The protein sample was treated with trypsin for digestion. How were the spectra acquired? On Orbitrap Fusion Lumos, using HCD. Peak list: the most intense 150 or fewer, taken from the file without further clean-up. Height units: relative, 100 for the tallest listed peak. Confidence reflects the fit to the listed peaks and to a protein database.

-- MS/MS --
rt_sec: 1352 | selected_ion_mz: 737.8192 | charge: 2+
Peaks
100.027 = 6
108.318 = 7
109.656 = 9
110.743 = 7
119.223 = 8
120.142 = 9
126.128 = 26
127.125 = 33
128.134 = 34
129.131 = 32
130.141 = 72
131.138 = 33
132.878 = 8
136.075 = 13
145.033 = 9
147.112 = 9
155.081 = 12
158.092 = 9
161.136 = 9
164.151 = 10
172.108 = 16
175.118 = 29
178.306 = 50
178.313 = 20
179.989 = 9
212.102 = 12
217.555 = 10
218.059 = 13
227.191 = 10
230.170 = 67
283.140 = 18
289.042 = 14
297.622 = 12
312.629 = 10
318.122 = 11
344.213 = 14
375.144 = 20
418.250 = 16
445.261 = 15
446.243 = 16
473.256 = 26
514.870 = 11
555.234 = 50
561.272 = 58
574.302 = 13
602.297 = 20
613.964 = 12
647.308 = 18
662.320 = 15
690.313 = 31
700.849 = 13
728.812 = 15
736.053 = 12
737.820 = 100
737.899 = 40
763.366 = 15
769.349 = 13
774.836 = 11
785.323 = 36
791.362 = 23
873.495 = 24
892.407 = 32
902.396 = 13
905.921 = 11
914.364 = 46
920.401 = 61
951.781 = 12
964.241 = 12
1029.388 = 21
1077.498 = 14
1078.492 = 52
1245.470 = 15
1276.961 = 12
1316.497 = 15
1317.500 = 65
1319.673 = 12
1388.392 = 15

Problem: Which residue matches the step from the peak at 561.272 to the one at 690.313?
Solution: The two peaks differ by 129.041; this matches glutamate (E), residue mass 129.043.

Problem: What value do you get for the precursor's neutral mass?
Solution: With 1.00728 as the proton mass, (m/z − 1.00728) × 2 = 1473.624 Da.

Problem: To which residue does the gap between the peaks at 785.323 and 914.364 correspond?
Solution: Delta = 129.041; match: glutamate (E) (residue mass 129.043).

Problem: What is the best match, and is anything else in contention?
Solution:
1. [+229.1629]-SEDETEYGC[+57.0215]R [confident, 99%]

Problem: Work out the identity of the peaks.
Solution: 737.820 precursor^2, 130.141 reporter, 230.170 whole tag, 920.401 b6, 561.272 b3, 555.234 y4, 914.364 y7, 785.323 y6, 128.134 reporter, 131.138 reporter, 127.125 reporter, 892.407 a6, 129.131 reporter, 690.313 b4, 175.118 y1, 126.128 reporter, 791.362 b5, 1029.388 y8, 375.144 y3-17, 418.250 a2, 446.243 b2, 728.812 precursor-18^2, 662.320 a4, 763.366 a5, 902.396 b6-18, 136.075 immonium Y, 318.122 y2-17, 158.092 y1-17

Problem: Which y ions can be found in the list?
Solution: y1, y4, y6, y7 and y8.

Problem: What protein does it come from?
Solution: Ceramide transfer protein (Cert1, Q9EQG9), residues 57 to 66.

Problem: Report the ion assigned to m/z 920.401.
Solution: m/z 920.401 corresponds to b6, i.e. the first 6 residues (SEDETE), charge 1+.

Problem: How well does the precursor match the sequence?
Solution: The calculated m/z comes out at 737.8195, for an error of -0.4 ppm.